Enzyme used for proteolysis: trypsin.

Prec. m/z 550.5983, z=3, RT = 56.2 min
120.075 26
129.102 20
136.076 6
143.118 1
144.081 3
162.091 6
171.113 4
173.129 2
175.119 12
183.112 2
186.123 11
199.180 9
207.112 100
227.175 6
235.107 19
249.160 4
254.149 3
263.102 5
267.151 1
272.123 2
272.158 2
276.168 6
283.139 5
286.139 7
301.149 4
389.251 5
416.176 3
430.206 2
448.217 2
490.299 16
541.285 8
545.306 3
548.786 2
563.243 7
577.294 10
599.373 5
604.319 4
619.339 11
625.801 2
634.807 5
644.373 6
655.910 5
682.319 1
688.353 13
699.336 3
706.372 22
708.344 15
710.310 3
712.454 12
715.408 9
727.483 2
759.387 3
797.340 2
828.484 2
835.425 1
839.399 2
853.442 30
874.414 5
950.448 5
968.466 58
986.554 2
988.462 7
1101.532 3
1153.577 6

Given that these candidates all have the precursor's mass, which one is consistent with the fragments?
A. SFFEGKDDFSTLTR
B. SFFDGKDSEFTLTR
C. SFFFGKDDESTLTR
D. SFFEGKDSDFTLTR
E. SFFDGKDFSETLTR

Option: E; peptide: SFFDGKDFSETLTR.

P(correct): 99%
Fragment matches: 175.119 is y(1)+; 276.168 is y(2)+; 389.251 is y(3)+; 490.299 is y(4)+; 619.339 is y(5)+; 706.372 is y(6)+; 853.442 is y(7)+; 968.466 is y(8)+; 548.786 is y(9)++; 1153.577 is y(10)+; 577.294 is y(10)++; 634.807 is y(11)++; 708.344 is y(12)++; 235.107 is b(2)+; 682.319 is b(6)+; 797.340 is b(7)+; 186.123 is y(3)-H2O++; 688.353 is y(6)-H2O+; 835.425 is y(7)-H2O+; 950.448 is y(8)-H2O+; 625.801 is y(11)-H2O++; 699.336 is y(12)-H2O++; 207.112 is a(2)+; 263.102 is int. FD; 301.149 is int. DGK; 416.176 is int. DGKD; 448.217 is int. FDGK